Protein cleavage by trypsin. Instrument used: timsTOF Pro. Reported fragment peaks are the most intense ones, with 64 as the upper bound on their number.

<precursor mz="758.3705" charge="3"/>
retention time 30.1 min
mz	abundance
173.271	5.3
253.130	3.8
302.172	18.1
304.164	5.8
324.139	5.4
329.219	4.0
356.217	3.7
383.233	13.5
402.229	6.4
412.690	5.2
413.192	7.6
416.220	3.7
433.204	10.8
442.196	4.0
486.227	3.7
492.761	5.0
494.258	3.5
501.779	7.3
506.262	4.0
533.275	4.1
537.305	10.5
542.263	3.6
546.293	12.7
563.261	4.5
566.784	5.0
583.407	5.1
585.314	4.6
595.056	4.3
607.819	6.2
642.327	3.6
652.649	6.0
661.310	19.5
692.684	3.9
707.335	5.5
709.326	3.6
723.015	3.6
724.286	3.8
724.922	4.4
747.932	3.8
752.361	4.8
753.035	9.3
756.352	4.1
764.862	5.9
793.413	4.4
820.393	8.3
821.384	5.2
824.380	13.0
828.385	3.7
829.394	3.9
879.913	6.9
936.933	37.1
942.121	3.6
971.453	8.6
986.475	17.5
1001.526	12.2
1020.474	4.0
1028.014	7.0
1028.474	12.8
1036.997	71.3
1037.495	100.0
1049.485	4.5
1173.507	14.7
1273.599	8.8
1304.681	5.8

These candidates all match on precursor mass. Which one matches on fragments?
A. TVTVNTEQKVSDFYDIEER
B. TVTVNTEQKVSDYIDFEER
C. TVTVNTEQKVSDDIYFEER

Select A (TVTVNTEQKVSDFYDIEER).

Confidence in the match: very strong, 99%
Annotated peaks:
| m/z | ion |
|---|---|
| 302.17 | b3 |
| 304.16 | y2 |
| 383.23 | b4-H2O |
| 412.69 | y6++ |
| 433.20 | y3 |
| 486.23 | y7++ |
| 492.76 | b9-NH3++ |
| 546.29 | y4 |
| 585.31 | b11-H2O++ |
| 661.31 | y5 |
| 752.36 | precursor-H2O+++ |
| 756.35 | y12-NH3++ |
| 764.86 | y12++ |
| 820.39 | y13-H2O++ |
| 824.38 | y6 |
| 829.39 | y13++ |
| 879.91 | y14++ |
| 936.93 | y15++ |
| 971.45 | y7 |
| 986.48 | y16++ |
| 1001.53 | b9 |
| 1028.47 | y17-NH3++ |
| 1037.00 | y17++ |
| 1037.50 | y17++ isotope |
| 1173.51 | y9 |